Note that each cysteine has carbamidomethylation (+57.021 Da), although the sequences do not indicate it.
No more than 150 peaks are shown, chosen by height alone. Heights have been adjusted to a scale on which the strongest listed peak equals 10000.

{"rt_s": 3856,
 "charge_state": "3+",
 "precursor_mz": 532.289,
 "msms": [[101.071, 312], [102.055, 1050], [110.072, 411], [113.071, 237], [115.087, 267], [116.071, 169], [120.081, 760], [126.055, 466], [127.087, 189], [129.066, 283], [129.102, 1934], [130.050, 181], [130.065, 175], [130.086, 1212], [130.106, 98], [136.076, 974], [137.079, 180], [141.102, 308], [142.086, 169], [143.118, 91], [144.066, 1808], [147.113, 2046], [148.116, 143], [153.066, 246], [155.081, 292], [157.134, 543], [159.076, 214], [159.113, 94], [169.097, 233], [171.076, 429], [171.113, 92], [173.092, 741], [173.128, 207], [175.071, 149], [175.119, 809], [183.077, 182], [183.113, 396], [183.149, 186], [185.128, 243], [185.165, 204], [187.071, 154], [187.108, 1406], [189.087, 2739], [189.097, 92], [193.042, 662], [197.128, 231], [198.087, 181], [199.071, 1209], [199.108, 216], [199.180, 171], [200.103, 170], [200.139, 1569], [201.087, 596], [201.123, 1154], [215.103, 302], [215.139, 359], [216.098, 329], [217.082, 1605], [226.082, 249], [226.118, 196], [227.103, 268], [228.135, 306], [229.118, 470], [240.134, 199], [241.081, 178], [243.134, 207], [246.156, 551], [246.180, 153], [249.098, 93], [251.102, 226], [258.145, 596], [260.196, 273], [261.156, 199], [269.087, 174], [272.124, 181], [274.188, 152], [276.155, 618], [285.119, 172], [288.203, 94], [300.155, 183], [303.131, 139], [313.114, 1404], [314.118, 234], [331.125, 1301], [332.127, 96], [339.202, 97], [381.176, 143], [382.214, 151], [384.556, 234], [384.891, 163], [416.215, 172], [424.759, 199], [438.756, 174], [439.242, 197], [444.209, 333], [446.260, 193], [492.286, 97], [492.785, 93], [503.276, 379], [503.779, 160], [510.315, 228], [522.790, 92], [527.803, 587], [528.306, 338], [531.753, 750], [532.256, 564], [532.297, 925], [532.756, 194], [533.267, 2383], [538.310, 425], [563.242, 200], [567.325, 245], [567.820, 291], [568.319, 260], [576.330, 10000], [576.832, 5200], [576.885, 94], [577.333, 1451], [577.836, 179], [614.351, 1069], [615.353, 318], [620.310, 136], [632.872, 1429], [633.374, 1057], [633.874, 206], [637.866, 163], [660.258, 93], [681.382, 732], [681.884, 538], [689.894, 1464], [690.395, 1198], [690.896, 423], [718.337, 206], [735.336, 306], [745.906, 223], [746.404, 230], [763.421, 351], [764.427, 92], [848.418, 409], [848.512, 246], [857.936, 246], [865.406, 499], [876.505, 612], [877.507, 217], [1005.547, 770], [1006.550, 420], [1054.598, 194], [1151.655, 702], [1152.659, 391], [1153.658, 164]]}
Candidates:
- DTNLPANRVPAGLEK	99%
Modified residues: none; Formula: C68H115N21O23; Neutral mass: 1593.845 Da
Identified fragments:
576.330: y11²⁺
576.832: y11²⁺+i
189.087: a2
147.113: y1
129.102: y1-H2O
217.082: b2
200.139: int NL-CO
689.894: y13²⁺
577.333: y11²⁺+2i
632.872: y12²⁺
313.114: b3-H2O
331.125: b3
130.086: y1-NH3
199.071: b2-H2O
690.395: y13²⁺+i
614.351: y6
633.374: y12²⁺+i
102.055: imm(E)
681.382: y13-NH3²⁺
1151.655: y11
276.155: y2
258.145: y2-H2O
527.803: y10²⁺
681.884: y13-NH3²⁺+i
538.310: int PANRV
690.896: y13²⁺+2i
1152.659: y11+i
215.139: int LE-CO
528.306: y10²⁺+i
444.209: b4
216.098: int TN
615.353: y6+i
101.071: int AG-CO
141.102: int PA-CO
228.135: int NL
567.820: y11-NH3²⁺
129.066: int AG
568.319: y11-NH3²⁺+i
567.325: y11-H2O²⁺
314.118: b3-H2O+i
169.097: int PA
197.128: int VP
243.134: int LE
633.874: y12²⁺+2i
439.242: int PANR
226.118: int PAG
1054.598: y10
446.260: y4
300.155: int GLE
198.087: int TN-H2O
577.836: y11²⁺+3i
416.215: a4
1153.658: y11+2i
148.116: y1+i
303.131: a3
492.286: y9²⁺
339.202: int PAGL
332.127: b3+i
492.785: y9²⁺+i
171.113: int GL
143.118: int GL-CO

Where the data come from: Material from Homo sapiens was analysed. Experimental condition: material: saliva; clinical group: healthy; fraction: 8. Fragmentation was carried out by HCD.